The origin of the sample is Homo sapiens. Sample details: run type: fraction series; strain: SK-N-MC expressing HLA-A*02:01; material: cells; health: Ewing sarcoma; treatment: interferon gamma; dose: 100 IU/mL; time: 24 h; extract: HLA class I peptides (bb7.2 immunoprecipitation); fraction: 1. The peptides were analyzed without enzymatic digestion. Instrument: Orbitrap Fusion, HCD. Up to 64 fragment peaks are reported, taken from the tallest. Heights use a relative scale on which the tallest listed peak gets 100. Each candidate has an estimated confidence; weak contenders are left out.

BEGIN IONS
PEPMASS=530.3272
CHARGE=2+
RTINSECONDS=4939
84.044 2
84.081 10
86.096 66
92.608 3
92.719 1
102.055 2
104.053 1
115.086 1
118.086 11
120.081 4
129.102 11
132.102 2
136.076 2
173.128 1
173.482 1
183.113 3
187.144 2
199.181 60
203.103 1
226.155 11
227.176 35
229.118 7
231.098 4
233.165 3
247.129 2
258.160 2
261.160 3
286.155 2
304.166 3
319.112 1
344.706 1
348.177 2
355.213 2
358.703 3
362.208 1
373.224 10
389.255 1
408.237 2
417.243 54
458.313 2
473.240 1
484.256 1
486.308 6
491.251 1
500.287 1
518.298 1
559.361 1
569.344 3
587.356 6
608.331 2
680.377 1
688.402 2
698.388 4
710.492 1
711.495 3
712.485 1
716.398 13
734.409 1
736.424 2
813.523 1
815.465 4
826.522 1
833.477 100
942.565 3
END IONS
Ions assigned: {"118.086": "y1 +V", "247.129": "y2 +E", "348.177": "y3 +T", "608.331": "y5 +FL", "736.424": "y6 +K", "833.477": "y7 +P", "417.243": "y7++", "227.176": "b2 +LI", "813.523": "b7", "942.565": "b8 +E", "229.118": "y2-H2O", "815.465": "y7-H2O", "408.237": "y7-H2O++", "199.181": "a2", "203.103": "int. TE-CO", "226.155": "int. PK", "231.098": "int. TE", "233.165": "int. FL-CO", "261.160": "int. FL", "362.208": "int. FLT", "373.224": "int. PKF", "389.255": "int. KFL", "486.308": "int. IPKF", "491.251": "int. FLTE", "587.356": "int. PKFLT", "716.398": "int. PKFLTE", "84.044": "E-H2O immonium", "84.081": "K-NH3 immonium", "86.096": "L/I immonium", "102.055": "E immonium", "120.081": "F immonium"}
Proposed peptides:
* LIPKFLTEV, favoured, 75%
* PKFLTEVLL, outside chance, 25%
Precursor neutral mass: 1058.640 Da